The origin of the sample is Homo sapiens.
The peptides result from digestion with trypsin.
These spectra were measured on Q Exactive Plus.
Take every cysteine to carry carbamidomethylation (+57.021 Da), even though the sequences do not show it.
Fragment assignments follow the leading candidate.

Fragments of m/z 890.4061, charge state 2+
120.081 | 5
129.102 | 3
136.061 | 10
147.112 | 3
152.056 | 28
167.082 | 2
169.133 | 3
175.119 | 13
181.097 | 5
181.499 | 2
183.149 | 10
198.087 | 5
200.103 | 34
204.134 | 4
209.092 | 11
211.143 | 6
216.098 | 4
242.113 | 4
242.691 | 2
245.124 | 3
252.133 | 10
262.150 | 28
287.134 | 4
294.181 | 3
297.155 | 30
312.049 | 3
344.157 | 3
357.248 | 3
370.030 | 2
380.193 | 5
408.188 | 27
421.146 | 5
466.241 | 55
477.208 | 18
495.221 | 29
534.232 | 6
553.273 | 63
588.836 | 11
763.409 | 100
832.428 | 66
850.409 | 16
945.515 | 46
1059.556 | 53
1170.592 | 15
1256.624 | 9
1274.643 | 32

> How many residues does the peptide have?
16 residues in total.

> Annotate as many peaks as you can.
- y1, 175.119
- y2, 262.150
- y4, 466.241
- y5, 553.273
- y7, 763.409
- b2, 209.092
- b4, 408.188
- b5, 495.221
- b8, 850.409
- y2-NH3, 245.124
- y8-H3PO4, 832.428
- y9-H3PO4, 945.515
- y10-H3PO4, 1059.556
- y12-H3PO4, 1274.643
- b5-H2O, 477.208
- a2, 181.097
- a3, 252.133
- a4, 380.193
- PL-CO internal, 183.149
- QS-H2O internal, 198.087
- AQ internal, 200.103
- PL internal, 211.143
- QS internal, 216.098
- AQS internal, 287.134
- PAQ internal, 297.155
- QSQ internal, 344.157
- immonium F, 120.081

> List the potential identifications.
#1 (pyro)-QPAQSQNLS(ph)PLSGFSR - very high

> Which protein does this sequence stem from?
Cingulin (CGN, Q9P2M7), residues 250 to 265.

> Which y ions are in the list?
y1, y2, y4, y5 and y7.

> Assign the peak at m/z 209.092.
m/z 209.092 is assigned as b2, that is, the first 2 residues (QP), charge 1+.

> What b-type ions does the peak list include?
b2, b4, b5 and b8.